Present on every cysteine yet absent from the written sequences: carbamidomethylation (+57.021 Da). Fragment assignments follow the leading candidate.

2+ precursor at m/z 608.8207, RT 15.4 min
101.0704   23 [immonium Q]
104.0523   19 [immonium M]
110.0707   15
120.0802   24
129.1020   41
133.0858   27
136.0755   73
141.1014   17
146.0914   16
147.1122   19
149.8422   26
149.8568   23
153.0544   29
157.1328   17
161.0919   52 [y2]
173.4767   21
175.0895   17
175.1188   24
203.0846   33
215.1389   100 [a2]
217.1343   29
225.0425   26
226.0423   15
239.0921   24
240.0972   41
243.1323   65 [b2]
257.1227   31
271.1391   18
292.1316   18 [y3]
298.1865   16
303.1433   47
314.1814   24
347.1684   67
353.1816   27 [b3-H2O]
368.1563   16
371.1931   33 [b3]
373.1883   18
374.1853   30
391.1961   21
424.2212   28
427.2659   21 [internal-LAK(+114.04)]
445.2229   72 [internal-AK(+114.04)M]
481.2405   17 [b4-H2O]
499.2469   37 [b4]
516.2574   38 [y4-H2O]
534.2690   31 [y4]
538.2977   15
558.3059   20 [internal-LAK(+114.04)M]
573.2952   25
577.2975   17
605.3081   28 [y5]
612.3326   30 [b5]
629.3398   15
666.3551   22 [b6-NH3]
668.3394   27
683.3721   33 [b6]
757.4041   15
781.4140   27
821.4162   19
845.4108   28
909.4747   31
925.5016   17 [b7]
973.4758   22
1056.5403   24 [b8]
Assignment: LEQQLAK(+114.04)MAA
Estimated confidence: confident, 99%
Chemical formula: C51H89N15O17S
Calculated mass: 1215.6282 Da
Matched intensity: 40%
Backbone bonds with an ion: 7 of 9
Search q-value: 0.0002
From protein: Coronin-1C (Coro1c, Q9WUM4)
Residues: 465-474
Species: Mus musculus
Precursor neutral mass: 1215.627 Da
Order not fixed by the main ion series: L1-E2

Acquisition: The biological material was derived from Mus musculus. Experimental condition: material: liver tissue; health: hepatocellular carcinoma. Peptides were produced with trypsin as the protease. The instrument was Orbitrap Fusion, and the fragmentation method was HCD.